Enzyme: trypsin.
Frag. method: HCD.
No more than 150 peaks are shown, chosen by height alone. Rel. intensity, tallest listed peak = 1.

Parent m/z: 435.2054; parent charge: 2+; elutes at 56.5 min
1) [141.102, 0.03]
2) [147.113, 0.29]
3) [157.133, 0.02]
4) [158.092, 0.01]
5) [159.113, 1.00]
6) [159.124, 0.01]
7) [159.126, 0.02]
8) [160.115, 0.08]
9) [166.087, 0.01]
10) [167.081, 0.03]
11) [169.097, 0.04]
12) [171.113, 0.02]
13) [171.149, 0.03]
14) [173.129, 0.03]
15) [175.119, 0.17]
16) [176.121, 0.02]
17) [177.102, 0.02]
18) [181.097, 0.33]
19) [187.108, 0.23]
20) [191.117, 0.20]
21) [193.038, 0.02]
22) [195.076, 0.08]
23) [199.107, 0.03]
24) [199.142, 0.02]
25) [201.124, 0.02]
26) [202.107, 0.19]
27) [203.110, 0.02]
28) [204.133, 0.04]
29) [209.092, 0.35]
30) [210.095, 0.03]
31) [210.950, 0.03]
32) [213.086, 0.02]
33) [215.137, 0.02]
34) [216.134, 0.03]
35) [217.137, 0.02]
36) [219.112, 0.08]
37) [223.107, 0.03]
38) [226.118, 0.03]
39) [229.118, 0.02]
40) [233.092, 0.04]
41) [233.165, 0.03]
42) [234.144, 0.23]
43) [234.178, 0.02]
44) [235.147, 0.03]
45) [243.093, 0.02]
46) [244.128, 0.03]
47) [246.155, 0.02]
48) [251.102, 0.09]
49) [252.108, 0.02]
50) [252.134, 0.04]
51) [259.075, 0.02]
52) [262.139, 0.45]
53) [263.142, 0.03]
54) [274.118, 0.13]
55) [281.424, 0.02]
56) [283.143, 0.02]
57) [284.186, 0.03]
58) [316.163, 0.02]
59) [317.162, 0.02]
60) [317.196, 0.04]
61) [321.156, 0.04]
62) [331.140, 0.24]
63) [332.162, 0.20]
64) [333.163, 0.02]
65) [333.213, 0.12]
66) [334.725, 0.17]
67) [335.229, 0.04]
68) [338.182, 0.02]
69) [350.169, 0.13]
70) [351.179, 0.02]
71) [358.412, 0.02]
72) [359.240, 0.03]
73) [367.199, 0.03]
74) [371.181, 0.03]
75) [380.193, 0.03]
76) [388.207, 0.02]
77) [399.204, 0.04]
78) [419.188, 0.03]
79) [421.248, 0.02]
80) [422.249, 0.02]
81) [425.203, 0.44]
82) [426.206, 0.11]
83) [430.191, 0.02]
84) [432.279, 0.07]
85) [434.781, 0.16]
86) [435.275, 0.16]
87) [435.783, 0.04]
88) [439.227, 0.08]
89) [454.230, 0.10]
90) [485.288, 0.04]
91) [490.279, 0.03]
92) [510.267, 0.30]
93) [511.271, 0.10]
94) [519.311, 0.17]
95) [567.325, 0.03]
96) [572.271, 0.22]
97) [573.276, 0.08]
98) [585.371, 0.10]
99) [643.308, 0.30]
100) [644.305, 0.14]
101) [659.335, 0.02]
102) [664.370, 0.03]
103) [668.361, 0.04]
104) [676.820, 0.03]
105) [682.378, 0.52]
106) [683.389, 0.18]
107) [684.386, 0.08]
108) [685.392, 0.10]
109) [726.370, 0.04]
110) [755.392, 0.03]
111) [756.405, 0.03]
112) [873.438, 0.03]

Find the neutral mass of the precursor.
By the relation M = (m/z − 1.00728) × 2, M is 868.396 Da.

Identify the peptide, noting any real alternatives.
EPAFYDK, 98%

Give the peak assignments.
147.113 (y1), 262.139 (y2), 425.203 (y3), 572.271 (y4), 643.308 (y5), 244.128 (y2-H2O), 209.092 (b2-H2O), 199.107 (a2), 316.163 (internal PAF), 210.095 (b2-H2O iso1), 263.142 (y2 iso1), 426.206 (y3 iso1), 573.276 (y4 iso1)
Likely also present: SVYSVVSK (2+), giving 187.108 (b2), 234.144 (y2), 333.213 (y3), 350.169 (b3), 432.279 (y4), 519.311 (y5), 682.378 (y6)